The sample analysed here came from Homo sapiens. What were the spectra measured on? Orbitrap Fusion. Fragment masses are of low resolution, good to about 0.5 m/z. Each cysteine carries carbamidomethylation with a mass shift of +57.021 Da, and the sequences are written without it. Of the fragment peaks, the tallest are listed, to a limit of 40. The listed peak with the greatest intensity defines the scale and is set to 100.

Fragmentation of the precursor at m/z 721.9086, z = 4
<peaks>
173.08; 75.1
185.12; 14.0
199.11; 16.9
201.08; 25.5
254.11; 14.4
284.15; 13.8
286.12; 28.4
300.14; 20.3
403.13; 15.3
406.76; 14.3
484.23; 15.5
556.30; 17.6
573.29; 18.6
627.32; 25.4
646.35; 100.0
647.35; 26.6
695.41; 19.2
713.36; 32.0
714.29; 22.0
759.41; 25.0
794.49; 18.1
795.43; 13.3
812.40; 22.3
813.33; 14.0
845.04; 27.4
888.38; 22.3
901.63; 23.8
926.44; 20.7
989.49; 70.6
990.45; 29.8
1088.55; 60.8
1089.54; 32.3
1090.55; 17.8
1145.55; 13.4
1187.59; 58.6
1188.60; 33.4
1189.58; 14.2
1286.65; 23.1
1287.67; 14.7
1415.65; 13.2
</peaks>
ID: TALLDAAGVASLLTTAEVVVTEIPK[+8.0142]EEK[+8.0142] - 99%
Elemental formula: C115[13C]12H218N26[15N]4O44
Theoretical neutral mass: 2883.6027 Da
Mass error: +0.9 ppm
Cleavages seen: 16 of 27
Measured neutral mass: 2883.605 Da
Residues the ladder does not order: T1-A2, L4-G8, A10-L12, T15-A16, P24-E26, E27-K28
Peak identities: y2 (284.15); y5 (646.35); y6 (759.41); y7 (888.38); y8 (989.49); y9 (1088.55); y10 (1187.59); y11 (1286.65); y12 (1415.65); y14 2+ (794.49); y15 2+ (845.04); y16 2+ (901.63); b2 (173.08); b3 (286.12); b8 (713.36); b9 (812.40); b9 2+ (406.76); b8-H2O (695.41); y5 iso1 (647.35); b9 iso1 (813.33); y8 iso1 (990.45); y9 iso1 (1089.54); y10 iso1 (1188.60); y11 iso1 (1287.67)